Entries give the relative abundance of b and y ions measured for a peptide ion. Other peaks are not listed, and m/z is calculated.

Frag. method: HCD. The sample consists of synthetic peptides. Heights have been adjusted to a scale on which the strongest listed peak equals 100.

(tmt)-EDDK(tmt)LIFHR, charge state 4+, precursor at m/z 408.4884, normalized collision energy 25
156.59 = 1 y2++
175.12 = 8 y1+
230.13 = 6 y3++
286.67 = 5 y4++
312.18 = 11 y2+
343.21 = 1 y5++
348.23 = 1 y6+++
359.21 = 1 b1+
459.25 = 62 y3+
473.77 = 100 b4++
530.31 = 90 b5++
572.33 = 20 y4+
586.85 = 13 b6++
589.27 = 8 b3+
660.38 = 2 b7++
685.41 = 3 y5+

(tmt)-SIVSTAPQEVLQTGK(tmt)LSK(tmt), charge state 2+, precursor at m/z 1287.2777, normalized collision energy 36
317.20 = 44 b1+
376.28 = 44 y1+
430.29 = 80 b2+
463.31 = 35 y2+
529.35 = 84 b3+
576.39 = 15 y3+
616.39 = 53 b4+
716.47 = 13 y9++
717.43 = 78 b5+
788.47 = 100 b6+
893.55 = 43 y12++
929.06 = 17 y13++
933.65 = 13 y4+
990.67 = 39 y5+
999.59 = 8 b15++
1023.10 = 13 y15++
1091.72 = 47 y6+
1142.63 = 21 b9+
1219.78 = 38 y7+
1241.69 = 13 b10+
1332.86 = 32 y8+
1431.93 = 19 y9+
1786.08 = 35 y12+

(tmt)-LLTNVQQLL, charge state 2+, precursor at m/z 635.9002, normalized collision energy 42
132.10 = 5 y1+
245.19 = 6 y2+
343.25 = 24 b1+
456.34 = 32 b2+
557.39 = 24 b3+
671.43 = 100 b4+
770.50 = 28 b5+
898.56 = 12 b6+
1026.61 = 2 b7+

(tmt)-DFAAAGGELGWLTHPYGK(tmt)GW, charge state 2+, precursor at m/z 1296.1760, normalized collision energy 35
345.20 = 21 b1+
492.27 = 12 b2+
563.30 = 21 b3+
619.38 = 5 y3+
634.34 = 27 b4+
676.40 = 19 y4+
705.38 = 21 b5+
762.40 = 11 b6+
819.42 = 9 b7+
839.46 = 9 y5+
915.48 = 1 y14++
936.51 = 100 y6+
943.99 = 3 y15++
948.46 = 23 b8+
979.51 = 1 y16++
1061.55 = 12 b9+
1073.57 = 12 y7+
1118.57 = 17 b10+
1124.08 = 4 y19++
1165.62 = 7 b18++
1174.62 = 13 y8+
1194.13 = 4 b19++
1304.65 = 12 b11+
1417.73 = 9 b12+
1473.78 = 4 y10+
1518.78 = 9 b13+
1530.81 = 7 y11+
1643.89 = 3 y12+
1655.84 = 7 b14+
1886.98 = 3 y15+
1958.01 = 3 y16+

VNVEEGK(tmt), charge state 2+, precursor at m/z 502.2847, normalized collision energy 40
214.12 = 100 b2+
313.19 = 6 b3+
376.28 = 17 y1+
433.30 = 76 y2+
562.34 = 67 y3+
691.38 = 56 y4+
790.45 = 18 y5+
904.49 = 2 y6+

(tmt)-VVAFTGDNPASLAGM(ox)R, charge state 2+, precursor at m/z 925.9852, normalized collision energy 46
175.12 = 28 y1+
329.24 = 100 b1+
428.31 = 60 b2+
499.34 = 46 b3+
646.41 = 19 b4+
747.46 = 7 b5+
804.48 = 3 b6+
919.51 = 15 b7+
1033.55 = 9 b8+

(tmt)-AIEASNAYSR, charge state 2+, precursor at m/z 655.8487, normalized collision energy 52
175.12 = 66 y1+
262.15 = 16 y2+
301.21 = 100 b1+
414.29 = 55 b2+
425.21 = 8 y3+
496.25 = 13 y4+
543.33 = 80 b3+
610.29 = 4 y5+
614.37 = 38 b4+
697.33 = 3 y6+
701.40 = 27 b5+
768.36 = 7 y7+
815.45 = 15 b6+
886.48 = 2 b7+
897.41 = 3 y8+

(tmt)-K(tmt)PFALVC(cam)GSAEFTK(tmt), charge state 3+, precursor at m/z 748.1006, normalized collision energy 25
294.22 = 11 b1++
376.28 = 29 y1+
416.28 = 6 b3++
451.80 = 15 b4++
477.32 = 46 y2+
508.34 = 47 b5++
557.87 = 100 b6++
564.78 = 19 y8++
587.43 = 16 b1+
614.32 = 5 y9++
624.39 = 66 y3+
637.89 = 66 b7++
666.40 = 27 b8++
709.92 = 47 b9++
745.43 = 57 b10++
753.43 = 53 y4+
809.96 = 92 b11++
824.47 = 31 y5+
828.44 = 9 y13++
883.49 = 40 b12++
902.59 = 5 b4+
911.50 = 18 y6+
934.01 = 16 b13++
968.53 = 40 y7+
1015.67 = 11 b5+
1114.74 = 25 b6+
1128.56 = 57 y8+
1227.62 = 13 y9+
1340.71 = 6 y10+
1655.87 = 3 y13+

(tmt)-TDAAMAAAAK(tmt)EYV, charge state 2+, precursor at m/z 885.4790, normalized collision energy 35
331.22 = 27 b1+
446.24 = 100 b2+
517.28 = 37 b3+
588.32 = 48 b4+
680.89 = 45 b10++
719.36 = 53 b5+
745.41 = 81 b11++
767.45 = 28 y4+
790.40 = 42 b6+
826.94 = 36 b12++
838.49 = 28 y5+
861.43 = 31 b7+
909.52 = 27 y6+
932.47 = 38 b8+
980.56 = 25 y7+
1003.51 = 20 b9+
1051.60 = 26 y8+
1182.64 = 21 y9+
1253.68 = 14 y10+
1324.71 = 25 y11+
1439.74 = 6 y12+

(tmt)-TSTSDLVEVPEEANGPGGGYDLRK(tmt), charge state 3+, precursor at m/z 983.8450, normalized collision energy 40
323.23 = 18 y3++
331.22 = 10 b1+
376.28 = 23 y1+
418.25 = 7 b2+
519.30 = 7 b3+
532.38 = 3 y2+
596.34 = 8 y9++
606.33 = 6 b4+
624.85 = 9 y10++
645.46 = 39 y3+
681.87 = 3 y11++
717.39 = 3 y12++
721.36 = 100 b5+
781.91 = 4 y13++
834.44 = 70 b6+
894.96 = 14 y15++
933.51 = 35 b7+
980.57 = 3 y6+
1037.59 = 4 y7+
1062.55 = 63 b8+
1094.62 = 5 y8+
1161.62 = 14 b9+
1191.67 = 13 y9+
1248.69 = 10 y10+
1362.73 = 8 y11+
1433.77 = 4 y12+
1788.91 = 8 y15+

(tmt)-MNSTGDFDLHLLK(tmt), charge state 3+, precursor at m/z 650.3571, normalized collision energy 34
370.26 = 48 y4++
376.28 = 52 y1+
426.80 = 24 y5++
489.36 = 100 y2+
557.84 = 10 y7++
602.44 = 90 y3+
663.33 = 5 b4+
674.31 = 38 b10++
730.86 = 14 b11++
739.50 = 19 y4+
835.38 = 24 b6+
1097.48 = 43 b8+
1210.56 = 29 b9+

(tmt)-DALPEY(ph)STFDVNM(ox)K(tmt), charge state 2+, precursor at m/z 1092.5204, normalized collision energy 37
345.20 = 52 b1+
376.28 = 31 y1+
416.23 = 98 b2+
523.31 = 4 y2+
529.32 = 100 b3+
626.37 = 3 b4+
637.35 = 7 y3+
736.42 = 7 y4+
755.41 = 10 b5+
828.36 = 1 y11++
851.45 = 3 y5+
998.44 = 4 b6+
1085.48 = 2 b7+
1099.57 = 2 y7+
1448.62 = 6 b10+
1547.69 = 2 b11+
1655.72 = 2 y11+
1661.73 = 2 b12+

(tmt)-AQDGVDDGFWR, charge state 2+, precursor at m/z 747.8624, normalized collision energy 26
175.12 = 19 y1+
301.21 = 15 b1+
361.20 = 2 y2+
429.27 = 10 b2+
544.29 = 74 b3+
565.29 = 100 y4+
680.32 = 56 y5+
700.38 = 6 b5+
795.34 = 3 y6+
815.41 = 52 b6+
930.44 = 73 b7+
951.43 = 68 y8+
987.46 = 10 b8+
1066.46 = 8 y9+
1134.53 = 26 b9+
1194.52 = 9 y10+
1320.61 = 8 b10+